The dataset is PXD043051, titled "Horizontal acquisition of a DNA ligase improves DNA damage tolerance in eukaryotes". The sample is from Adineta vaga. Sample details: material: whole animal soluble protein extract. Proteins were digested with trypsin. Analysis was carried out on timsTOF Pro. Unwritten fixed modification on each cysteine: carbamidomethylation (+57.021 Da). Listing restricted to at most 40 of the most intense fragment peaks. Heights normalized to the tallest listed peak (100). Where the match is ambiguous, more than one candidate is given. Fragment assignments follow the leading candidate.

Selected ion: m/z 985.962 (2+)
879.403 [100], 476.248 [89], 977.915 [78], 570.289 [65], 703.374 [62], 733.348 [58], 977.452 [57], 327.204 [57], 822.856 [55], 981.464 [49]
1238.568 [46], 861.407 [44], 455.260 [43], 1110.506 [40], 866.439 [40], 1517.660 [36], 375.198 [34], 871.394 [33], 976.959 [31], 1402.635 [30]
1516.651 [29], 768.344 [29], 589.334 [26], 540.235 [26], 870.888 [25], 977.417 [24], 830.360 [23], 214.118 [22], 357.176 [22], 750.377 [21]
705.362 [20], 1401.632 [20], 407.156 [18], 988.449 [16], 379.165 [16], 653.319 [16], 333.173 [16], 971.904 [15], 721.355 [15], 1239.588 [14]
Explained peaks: {"b2": 214.118, "b3": 327.204, "internal LQD": 357.176, "y3": 375.198, "internal QDY": 407.156, "b4": 455.260, "y4": 476.248, "b5": 570.289, "y5": 589.334, "y6": 703.374, "b6": 733.348, "y13²⁺": 822.856, "b7": 861.407, "y7": 866.439, "y14-NH3²⁺": 870.888, "y14-NH3²⁺ iso1": 871.394, "y14²⁺": 879.403, "p-H2O²⁺": 976.959, "p-NH3²⁺": 977.452, "y8": 981.464, "y9": 1110.506, "y10": 1238.568, "y11": 1401.632, "y11 iso1": 1402.635, "y12": 1516.651, "y12 iso1": 1517.660}
Likeliest peptide: NVLQDYQEDYNLTNNK
Estimated confidence: very strong, 99%
Chemical formula: C84H127N23O32
Matched intensity: 77%
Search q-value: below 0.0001
Residues whose order the peaks leave open: N1-V2, N14-K16